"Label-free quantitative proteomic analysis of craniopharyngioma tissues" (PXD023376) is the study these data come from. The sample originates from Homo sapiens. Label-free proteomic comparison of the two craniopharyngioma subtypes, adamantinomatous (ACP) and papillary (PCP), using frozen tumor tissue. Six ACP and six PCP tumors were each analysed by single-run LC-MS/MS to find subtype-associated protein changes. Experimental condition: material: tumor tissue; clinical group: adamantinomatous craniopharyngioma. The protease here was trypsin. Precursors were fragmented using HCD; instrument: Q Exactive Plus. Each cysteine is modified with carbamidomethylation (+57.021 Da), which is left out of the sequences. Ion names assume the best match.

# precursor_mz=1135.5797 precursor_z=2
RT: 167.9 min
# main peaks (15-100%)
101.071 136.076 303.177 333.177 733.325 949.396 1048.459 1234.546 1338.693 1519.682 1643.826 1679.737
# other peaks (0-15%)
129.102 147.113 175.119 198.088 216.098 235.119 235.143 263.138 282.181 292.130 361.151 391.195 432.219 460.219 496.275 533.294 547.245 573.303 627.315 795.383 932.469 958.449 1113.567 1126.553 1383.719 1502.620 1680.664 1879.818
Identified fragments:
y1 +K: 147.113
y3 +AD: 333.177
y5 +TV: 533.294
y7 +FD: 795.383
y8 +Y: 958.449
y12: 1338.693
y15 +PHA: 1643.826
b5: 496.275
b6 +M: 627.315
b9 +PHA: 932.469
y1-H2O: 129.102
internal PLA: 282.181
imm Y: 136.076
Likeliest peptide: VPLADMPHAPIGLYFDTVADK (prob. 0.90)
Modified residues: none | Molecular formula: C105H160N24O30S | Theoretical neutral mass: 2269.1453 Da | Bond coverage: 8 of 20 | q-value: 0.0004 | From protein: Dual specificity protein phosphatase 14 (DUSP14, O95147) | Protein positions: 76-96 | Order not shown by the fragments: V1-D5, P7-A9, P10-L13, F15-D16, T17-V18, A19-D20